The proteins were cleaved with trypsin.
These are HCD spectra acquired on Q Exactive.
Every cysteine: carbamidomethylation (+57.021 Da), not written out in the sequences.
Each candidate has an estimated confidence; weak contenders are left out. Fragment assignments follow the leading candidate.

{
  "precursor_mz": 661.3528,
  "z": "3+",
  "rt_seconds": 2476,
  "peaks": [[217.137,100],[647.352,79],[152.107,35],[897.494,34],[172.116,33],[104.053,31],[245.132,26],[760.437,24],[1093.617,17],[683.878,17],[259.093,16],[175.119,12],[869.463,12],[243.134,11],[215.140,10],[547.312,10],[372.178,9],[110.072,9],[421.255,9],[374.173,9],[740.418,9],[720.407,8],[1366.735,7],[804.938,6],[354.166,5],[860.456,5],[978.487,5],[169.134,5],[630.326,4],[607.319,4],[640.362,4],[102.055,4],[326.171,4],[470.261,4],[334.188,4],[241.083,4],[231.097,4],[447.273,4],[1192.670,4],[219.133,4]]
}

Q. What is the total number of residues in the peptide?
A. Number of residues: 16.

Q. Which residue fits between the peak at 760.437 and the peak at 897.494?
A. Delta = 137.057; match: histidine (H) (residue mass 137.059).

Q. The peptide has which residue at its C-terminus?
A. Arginine, R.

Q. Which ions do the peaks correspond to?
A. 175.12 y(1), 421.26 y(3), 647.35 y(5), 760.44 y(6), 897.49 y(7), 1093.62 y(8), 547.31 y(8)^2, 640.36 y(10)^2, 683.88 y(11)^2, 740.42 y(12)^2, 804.94 y(13)^2, 869.46 y(14)^2, 245.13 b(2), 374.17 b(3), 630.33 y(5)-NH3, 860.46 y(14)-H2O^2, 217.14 a(2), 215.14 int. LE-CO, 231.10 int. EE-CO, 241.08 int. EE-H2O, 243.13 int. LE, 259.09 int. EE, 334.19 int. K[Crotonyl]H, 354.17 int. LEE-H2O, 372.18 int. LEE, 447.27 int. K[Crotonyl]HI, 470.26 int. SSVK[Crotonyl], 102.06 immonium E, 104.05 immonium M, 110.07 immonium H

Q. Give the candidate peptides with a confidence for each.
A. {"MLEEISSVK[Crotonyl]HIPEFVR": "high"}

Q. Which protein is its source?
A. Citrate synthase (gltA, P0ABH7), residues 275 to 290.

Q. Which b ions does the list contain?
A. b2 and b3.